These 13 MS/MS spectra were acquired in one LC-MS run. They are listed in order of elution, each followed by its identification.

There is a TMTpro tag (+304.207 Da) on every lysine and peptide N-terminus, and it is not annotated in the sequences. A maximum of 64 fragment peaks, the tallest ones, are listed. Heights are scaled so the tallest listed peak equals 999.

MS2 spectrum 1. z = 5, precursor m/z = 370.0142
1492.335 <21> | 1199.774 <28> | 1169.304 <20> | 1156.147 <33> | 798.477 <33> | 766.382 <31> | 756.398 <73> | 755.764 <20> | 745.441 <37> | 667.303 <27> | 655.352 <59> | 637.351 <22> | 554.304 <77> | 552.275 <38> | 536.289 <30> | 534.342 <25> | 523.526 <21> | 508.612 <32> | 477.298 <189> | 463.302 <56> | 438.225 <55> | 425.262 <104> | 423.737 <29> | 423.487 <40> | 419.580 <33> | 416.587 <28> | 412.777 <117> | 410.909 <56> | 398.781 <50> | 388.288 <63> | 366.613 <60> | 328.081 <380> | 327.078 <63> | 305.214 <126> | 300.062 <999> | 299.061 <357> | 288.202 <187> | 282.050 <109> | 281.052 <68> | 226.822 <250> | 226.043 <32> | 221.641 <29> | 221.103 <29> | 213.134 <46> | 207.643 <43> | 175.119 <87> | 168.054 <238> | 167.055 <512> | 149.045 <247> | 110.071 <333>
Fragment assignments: 110.071 imm(H) | 175.119 y1 | 213.134 y3^2 | 288.202 y2 | 305.214 intact tag | 366.613 p-NH3^5 | 412.777 b2^2 | 425.262 y3 | 438.225 y7-H2O^2 | 477.298 b3^2 | 536.289 y4-H2O | 554.304 y4 | 655.352 y5 | 756.398 y6
Peptide: SKEHTTEHLR 99%

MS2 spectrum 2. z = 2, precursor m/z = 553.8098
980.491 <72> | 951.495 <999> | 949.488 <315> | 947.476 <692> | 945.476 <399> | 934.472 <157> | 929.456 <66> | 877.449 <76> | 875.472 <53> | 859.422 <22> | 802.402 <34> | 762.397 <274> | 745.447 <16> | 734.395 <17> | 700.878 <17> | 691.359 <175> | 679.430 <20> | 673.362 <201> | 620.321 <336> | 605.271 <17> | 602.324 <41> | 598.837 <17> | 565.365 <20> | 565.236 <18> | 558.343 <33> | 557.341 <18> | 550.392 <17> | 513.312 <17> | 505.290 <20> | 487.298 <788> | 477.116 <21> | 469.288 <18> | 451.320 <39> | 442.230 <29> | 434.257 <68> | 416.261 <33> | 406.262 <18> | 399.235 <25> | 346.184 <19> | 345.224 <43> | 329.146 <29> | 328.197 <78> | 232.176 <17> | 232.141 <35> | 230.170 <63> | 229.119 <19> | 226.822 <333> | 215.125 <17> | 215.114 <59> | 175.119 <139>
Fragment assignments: 175.119 y1 | 215.114 y2-NH3 | 232.141 y2 | 328.197 y3-NH3 | 329.146 internal-ADAA | 345.224 y3 | 399.235 y4-NH3 | 406.262 a1 | 416.261 y4 | 434.257 b1 | 487.298 y5 | 505.290 b2 | 602.324 y6 | 620.321 b3 | 673.362 y7 | 691.359 b4 | 734.395 a5 | 762.397 b5 | 875.472 b6
Peptide: EADAALGR 99%

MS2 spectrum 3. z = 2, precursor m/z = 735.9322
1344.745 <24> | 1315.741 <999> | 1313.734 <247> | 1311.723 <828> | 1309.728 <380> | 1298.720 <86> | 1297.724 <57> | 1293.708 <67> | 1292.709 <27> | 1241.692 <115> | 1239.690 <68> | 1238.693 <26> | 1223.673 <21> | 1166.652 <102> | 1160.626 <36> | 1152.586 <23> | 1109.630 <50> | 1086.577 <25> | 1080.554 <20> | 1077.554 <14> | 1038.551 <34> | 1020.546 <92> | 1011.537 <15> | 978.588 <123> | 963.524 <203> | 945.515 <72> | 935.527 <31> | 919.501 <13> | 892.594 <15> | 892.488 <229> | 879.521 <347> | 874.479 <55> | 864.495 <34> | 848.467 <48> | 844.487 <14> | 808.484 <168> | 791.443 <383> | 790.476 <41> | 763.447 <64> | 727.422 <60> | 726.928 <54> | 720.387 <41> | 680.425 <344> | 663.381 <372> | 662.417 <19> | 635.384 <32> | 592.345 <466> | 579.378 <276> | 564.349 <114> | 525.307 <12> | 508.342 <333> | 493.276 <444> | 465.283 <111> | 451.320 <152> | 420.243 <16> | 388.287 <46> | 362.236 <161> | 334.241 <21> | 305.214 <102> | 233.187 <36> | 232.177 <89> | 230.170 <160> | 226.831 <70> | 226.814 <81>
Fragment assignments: 305.214 intact tag | 334.241 a1 | 362.236 b1 | 451.320 y1 | 465.283 a2 | 493.276 b2 | 508.342 y2 | 564.349 a3 | 579.378 y3 | 592.345 b3 | 635.384 a4 | 662.417 y4-H2O | 663.381 b4 | 680.425 y4 | 726.928 p-H2O^2 | 727.422 p-NH3^2 | 763.447 a5 | 790.476 y5-H2O | 791.443 b5 | 808.484 y5 | 864.495 a6 | 874.479 b6-H2O | 879.521 y6 | 892.488 b6 | 935.527 a7 | 945.515 b7-H2O | 963.524 b7 | 978.588 y7 | 1020.546 b8 | 1109.630 y8
Peptide: GMVAQTAGK 99%

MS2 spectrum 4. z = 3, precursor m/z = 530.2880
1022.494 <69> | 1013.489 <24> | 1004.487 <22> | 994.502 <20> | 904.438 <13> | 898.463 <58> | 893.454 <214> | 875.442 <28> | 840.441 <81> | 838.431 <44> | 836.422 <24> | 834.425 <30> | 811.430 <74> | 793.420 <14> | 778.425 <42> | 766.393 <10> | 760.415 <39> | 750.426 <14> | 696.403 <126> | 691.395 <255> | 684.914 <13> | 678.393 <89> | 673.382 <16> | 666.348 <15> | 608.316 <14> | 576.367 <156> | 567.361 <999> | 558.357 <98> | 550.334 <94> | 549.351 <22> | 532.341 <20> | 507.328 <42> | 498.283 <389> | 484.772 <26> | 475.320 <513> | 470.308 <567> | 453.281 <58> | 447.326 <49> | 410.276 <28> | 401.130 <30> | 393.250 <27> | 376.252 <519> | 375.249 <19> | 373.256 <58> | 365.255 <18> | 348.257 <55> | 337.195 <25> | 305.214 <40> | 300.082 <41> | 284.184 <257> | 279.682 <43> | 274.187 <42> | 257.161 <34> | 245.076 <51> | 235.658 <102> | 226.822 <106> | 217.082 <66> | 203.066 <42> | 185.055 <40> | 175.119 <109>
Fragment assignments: 175.119 y1 | 185.055 internal-DS-H2O | 203.066 internal-DS | 217.082 internal-TD | 235.658 y4^2 | 245.076 internal-DE | 257.161 y2-NH3 | 274.187 y2 | 284.184 y5^2 | 305.214 intact tag | 348.257 a1 | 373.256 y3 | 376.252 b1 | 393.250 internal-PPVV | 447.326 a2 | 453.281 y4-NH3 | 470.308 y4 | 475.320 b2 | 550.334 y5-NH3 | 558.357 b3-H2O | 567.361 y5 | 576.367 b3 | 673.382 b4-H2O | 678.393 y6-H2O | 691.395 b4 | 696.403 y6 | 750.426 a5 | 760.415 b5-H2O | 778.425 b5 | 793.420 y7-H2O | 811.430 y7 | 875.442 b6-H2O | 893.454 b6 | 898.463 y8 | 994.502 a7 | 1004.487 b7-H2O | 1013.489 y9 | 1022.494 b7
Peptide: AVTDSDEPPVVR 99%

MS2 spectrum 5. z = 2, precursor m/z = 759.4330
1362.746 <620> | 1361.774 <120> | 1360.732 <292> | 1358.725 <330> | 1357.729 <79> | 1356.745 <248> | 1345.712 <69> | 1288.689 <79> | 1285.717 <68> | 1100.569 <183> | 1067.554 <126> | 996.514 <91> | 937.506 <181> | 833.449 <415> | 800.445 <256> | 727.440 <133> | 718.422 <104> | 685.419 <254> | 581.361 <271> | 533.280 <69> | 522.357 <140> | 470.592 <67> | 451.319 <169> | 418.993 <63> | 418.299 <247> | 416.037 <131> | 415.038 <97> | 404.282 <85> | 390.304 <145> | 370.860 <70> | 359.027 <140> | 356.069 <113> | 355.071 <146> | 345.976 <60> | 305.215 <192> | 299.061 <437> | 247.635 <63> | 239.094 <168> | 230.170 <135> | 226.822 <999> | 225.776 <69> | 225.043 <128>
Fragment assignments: 305.215 intact tag | 390.304 a1 | 418.299 b1 | 451.319 y1 | 522.357 y2 | 581.361 b2 | 685.419 y3 | 718.422 b3 | 800.445 y4 | 833.449 b4 | 937.506 y5 | 996.514 b5 | 1067.554 b6 | 1100.569 y6
Peptide: LYHDYAK 99%

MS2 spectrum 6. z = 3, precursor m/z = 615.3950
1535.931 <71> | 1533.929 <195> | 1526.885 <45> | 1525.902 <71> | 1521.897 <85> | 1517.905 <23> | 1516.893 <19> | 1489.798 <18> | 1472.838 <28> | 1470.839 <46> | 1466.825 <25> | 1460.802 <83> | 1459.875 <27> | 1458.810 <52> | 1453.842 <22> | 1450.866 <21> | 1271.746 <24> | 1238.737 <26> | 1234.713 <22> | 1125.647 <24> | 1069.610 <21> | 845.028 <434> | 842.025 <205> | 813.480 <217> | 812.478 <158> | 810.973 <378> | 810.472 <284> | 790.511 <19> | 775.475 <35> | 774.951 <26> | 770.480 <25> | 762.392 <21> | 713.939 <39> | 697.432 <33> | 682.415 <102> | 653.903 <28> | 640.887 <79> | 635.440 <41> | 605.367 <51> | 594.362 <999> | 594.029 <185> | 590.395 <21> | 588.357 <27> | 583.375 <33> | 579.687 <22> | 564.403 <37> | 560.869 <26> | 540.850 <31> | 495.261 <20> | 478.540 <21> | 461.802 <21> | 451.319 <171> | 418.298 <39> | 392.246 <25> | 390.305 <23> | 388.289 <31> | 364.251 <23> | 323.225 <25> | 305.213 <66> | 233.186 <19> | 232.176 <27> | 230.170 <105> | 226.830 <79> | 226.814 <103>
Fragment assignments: 305.213 intact tag | 390.305 a1 | 418.298 b1 | 451.319 y1 | 540.850 b4^2 | 564.403 y2 | 605.367 b5^2 | 635.440 y3 | 640.887 b6^2 | 697.432 b7^2 | 713.939 y7^2
Peptide: LTKEEAIK 90%

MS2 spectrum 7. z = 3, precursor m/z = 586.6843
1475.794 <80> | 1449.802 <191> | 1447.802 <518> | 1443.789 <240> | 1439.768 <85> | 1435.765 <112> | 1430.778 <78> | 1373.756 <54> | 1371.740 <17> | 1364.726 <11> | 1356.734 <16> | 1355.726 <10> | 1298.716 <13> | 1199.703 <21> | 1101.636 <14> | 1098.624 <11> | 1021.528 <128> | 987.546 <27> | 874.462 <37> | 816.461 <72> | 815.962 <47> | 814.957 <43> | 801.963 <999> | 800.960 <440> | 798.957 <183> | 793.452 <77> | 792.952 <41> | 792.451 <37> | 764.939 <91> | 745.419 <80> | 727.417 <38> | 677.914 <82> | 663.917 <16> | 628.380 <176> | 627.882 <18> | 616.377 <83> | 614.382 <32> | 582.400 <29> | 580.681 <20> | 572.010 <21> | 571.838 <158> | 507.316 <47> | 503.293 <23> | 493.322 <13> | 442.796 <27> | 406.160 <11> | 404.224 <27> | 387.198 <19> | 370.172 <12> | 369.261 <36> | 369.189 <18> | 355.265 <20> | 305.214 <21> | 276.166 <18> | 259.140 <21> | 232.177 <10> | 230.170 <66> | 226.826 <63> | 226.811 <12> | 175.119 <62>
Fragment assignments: 175.119 y1 | 259.140 y2-NH3 | 276.166 y2 | 305.214 intact tag | 369.261 b1^2 | 387.198 y3-NH3 | 404.224 y3 | 406.160 internal-FEE | 442.796 b2^2 | 503.293 y4 | 507.316 b3^2 | 571.838 b4^2 | 580.681 p-H2O^3 | 616.377 y5 | 628.380 b5^2 | 677.914 b6^2 | 745.419 y6 | 874.462 y7 | 1021.528 y8
Peptide: KFEELVQTR 99%

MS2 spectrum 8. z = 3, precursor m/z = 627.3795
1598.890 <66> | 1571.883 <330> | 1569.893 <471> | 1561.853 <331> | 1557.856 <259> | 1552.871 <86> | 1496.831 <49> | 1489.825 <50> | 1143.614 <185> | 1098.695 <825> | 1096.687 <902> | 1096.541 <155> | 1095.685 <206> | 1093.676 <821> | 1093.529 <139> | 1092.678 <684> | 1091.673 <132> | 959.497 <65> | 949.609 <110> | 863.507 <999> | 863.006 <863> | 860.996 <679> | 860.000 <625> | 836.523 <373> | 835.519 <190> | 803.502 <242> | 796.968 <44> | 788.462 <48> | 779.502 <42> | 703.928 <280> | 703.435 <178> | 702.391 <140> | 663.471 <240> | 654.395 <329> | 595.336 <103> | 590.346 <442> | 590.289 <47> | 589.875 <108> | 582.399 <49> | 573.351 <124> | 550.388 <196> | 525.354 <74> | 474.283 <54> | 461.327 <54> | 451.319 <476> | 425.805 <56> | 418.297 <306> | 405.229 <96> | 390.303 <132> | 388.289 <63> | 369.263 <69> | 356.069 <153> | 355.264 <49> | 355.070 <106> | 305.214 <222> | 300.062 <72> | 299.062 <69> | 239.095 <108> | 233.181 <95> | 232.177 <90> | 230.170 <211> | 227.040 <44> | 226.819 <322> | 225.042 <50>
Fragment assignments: 305.214 intact tag | 369.263 b1^2 | 425.805 b2^2 | 461.327 b3^2 | 474.283 y3 | 525.354 b4^2 | 573.351 y4 | 589.875 b5^2 | 654.395 b6^2 | 702.391 y5 | 703.928 b7^2 | 788.462 b8-NH3^2 | 796.968 b8^2 | 959.497 y7 | 1143.614 y9
Peptide: KLAQEEVWIR 90%

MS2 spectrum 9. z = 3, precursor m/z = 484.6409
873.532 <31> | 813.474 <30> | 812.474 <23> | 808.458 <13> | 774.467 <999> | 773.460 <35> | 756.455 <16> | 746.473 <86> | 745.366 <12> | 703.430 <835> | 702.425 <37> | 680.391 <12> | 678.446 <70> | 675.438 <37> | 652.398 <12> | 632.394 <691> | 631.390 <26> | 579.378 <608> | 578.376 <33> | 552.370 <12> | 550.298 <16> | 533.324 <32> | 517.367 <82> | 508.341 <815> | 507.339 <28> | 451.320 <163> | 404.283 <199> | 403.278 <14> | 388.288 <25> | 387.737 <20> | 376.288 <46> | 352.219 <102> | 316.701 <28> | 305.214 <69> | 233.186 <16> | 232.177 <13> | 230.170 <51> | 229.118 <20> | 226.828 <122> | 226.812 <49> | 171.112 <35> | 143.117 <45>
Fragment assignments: 143.117 internal-AV-CO | 171.112 internal-AV | 229.118 internal-LD | 305.214 intact tag | 376.288 a1 | 404.283 b1 | 451.320 y1 | 508.341 y2 | 517.367 b2 | 579.378 y3 | 632.394 b3 | 675.438 a4 | 678.446 y4 | 703.430 b4 | 746.473 a5 | 756.455 b5-H2O | 774.467 b5 | 873.532 b6
Peptide: VLDAAVAGK 99%

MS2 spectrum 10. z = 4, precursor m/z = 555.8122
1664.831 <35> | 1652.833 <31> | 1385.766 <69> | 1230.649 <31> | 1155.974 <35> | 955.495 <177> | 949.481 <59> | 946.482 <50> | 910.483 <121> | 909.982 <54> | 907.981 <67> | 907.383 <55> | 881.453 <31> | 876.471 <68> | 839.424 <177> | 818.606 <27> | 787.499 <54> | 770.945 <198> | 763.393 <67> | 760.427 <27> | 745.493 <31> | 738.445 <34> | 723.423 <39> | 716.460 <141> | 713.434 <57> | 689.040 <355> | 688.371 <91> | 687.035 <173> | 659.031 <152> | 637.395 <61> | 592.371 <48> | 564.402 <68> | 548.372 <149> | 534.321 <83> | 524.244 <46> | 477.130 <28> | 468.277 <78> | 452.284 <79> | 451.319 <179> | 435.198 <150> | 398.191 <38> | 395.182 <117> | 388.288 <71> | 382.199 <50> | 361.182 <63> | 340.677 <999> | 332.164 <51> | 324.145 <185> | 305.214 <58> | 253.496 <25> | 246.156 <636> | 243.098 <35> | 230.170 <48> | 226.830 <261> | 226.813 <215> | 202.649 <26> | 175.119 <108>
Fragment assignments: 175.119 y1 | 246.156 y2 | 305.214 intact tag | 332.164 y5-NH3^2 | 340.677 y5^2 | 361.182 y3 | 398.191 y6^2 | 435.198 internal-DYR | 452.284 b1 | 592.371 b5^2 | 659.031 b11^3 | 713.434 b7^2 | 770.945 b8^2 | 876.471 y12-NH3^2 | 907.383 y7-NH3
Peptide: FLDKALEDYRDAR 99%

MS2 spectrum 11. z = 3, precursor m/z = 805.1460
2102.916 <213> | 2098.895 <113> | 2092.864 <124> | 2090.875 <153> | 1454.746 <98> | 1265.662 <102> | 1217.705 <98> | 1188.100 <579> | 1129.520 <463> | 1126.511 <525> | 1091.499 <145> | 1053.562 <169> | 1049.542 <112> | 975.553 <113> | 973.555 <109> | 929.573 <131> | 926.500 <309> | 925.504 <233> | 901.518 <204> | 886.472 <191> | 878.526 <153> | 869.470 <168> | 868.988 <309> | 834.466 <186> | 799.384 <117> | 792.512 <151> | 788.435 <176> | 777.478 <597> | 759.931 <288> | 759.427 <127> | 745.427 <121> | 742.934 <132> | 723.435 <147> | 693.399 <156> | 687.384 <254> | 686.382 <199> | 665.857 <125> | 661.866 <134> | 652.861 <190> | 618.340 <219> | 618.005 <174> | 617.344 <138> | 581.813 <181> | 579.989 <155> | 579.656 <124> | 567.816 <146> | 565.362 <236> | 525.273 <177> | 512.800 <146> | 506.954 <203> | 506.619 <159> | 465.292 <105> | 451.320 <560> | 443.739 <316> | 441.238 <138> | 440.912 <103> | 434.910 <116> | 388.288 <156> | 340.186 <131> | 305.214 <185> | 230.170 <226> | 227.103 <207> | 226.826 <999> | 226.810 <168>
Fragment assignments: 305.214 intact tag | 451.320 y1 | 465.292 y5^2 | 512.800 b4^2 | 693.399 b7^2 | 742.934 b8^2 | 792.512 y4 | 929.573 y5 | 973.555 b12-NH3^2
Peptide: GDKDIFTVHDILK 99%

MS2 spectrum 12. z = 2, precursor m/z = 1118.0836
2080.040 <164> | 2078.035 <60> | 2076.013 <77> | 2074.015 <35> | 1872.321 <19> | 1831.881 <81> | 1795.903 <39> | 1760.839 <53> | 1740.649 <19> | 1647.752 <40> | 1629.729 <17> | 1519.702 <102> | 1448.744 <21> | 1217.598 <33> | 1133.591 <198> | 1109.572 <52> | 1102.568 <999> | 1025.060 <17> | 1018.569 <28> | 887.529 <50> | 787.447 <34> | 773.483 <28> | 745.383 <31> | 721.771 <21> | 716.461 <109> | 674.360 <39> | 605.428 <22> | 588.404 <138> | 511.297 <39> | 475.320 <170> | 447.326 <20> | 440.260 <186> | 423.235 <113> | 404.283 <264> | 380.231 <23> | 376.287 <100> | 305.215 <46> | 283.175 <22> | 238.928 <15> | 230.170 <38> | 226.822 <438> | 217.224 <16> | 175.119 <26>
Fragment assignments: 175.119 y1 | 305.215 intact tag | 376.287 a1 | 404.283 b1 | 423.235 y4-NH3 | 440.260 y4 | 447.326 a2 | 475.320 b2 | 511.297 y5 | 588.404 b3 | 674.360 y6 | 716.461 b4 | 773.483 b5 | 787.447 y7 | 887.529 b6 | 1018.569 b7 | 1102.568 y10 | 1109.572 p-NH3^2 | 1133.591 b8 | 1217.598 y11 | 1519.702 y14 | 1647.752 y15 | 1760.839 y16 | 1795.903 b14 | 1831.881 y17
Peptide: VALQGNMDPSMLYAPPAR 99%

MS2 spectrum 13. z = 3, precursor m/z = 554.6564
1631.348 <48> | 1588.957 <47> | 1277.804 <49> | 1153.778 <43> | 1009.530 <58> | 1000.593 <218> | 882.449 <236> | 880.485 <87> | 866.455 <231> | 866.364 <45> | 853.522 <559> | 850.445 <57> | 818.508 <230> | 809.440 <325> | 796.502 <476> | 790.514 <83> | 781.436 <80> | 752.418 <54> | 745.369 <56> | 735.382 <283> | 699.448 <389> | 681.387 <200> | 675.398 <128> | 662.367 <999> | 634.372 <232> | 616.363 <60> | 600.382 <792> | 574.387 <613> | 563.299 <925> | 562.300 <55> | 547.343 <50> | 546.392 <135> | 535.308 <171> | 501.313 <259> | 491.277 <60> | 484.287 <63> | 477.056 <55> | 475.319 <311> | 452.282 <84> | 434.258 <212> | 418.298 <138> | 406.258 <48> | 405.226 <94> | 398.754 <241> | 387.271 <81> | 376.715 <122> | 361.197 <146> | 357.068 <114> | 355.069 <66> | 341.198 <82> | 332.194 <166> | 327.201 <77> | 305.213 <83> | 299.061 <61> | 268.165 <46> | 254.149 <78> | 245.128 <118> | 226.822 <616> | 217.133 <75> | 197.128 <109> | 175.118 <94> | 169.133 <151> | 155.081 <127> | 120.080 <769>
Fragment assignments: 120.080 imm(F) | 155.081 internal-GP | 169.133 internal-PV-CO | 175.118 y1 | 197.128 internal-PV | 254.149 internal-GPV | 305.213 intact tag | 327.201 internal-VNL | 387.271 y3 | 398.754 y7^2 | 406.258 a1 | 434.258 b1 | 484.287 y4-NH3 | 501.313 y4 | 535.308 a2 | 563.299 b2 | 600.382 y5 | 634.372 a3 | 662.367 b3 | 699.448 y6 | 781.436 a4 | 796.502 y7 | 809.440 b4 | 853.522 y8 | 866.455 b5 | 1000.593 y9
Peptide: EEVFGPVVNLVR 99%

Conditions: enzyme=trypsin. These spectra were measured on Orbitrap Fusion Lumos.